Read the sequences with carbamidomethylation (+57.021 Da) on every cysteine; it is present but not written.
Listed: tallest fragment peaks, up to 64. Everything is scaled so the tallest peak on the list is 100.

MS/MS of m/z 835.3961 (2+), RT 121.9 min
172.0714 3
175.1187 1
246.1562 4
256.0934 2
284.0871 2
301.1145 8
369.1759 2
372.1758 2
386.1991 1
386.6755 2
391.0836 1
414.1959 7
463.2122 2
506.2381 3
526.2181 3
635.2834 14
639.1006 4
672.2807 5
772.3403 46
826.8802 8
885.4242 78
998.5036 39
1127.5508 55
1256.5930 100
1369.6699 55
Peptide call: [Carbamyl]-QELEEILHEMEAR, probability 80% / none of these, probability 20%
Measured neutral mass: 1668.778 Da
Fragment ions: b1 at 172.0714; y1 at 175.1187; y2 at 246.1562; b2-NH3 at 284.0871; b2 at 301.1145; internal ELE at 372.1758; a3 at 386.1991; y6++ at 386.6755; b3 at 414.1959; y4 at 506.2381; b4-NH3 at 526.2181; y5 at 635.2834; b5 at 672.2807; y6 at 772.3403; precursor-NH3++ at 826.8802; y7 at 885.4242; y8 at 998.5036; y9 at 1127.5508; y10 at 1256.5930; y11 at 1369.6699

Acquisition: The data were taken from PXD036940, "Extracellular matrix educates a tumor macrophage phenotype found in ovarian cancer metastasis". Sample organism: Homo sapiens. Recorded for this sample: clinical group: ovarian cancer metastasis; extract: ECM enrichment, urea solubilization, trypsin digest. The proteins were cleaved with trypsin. Instrument of acquisition: Q Exactive.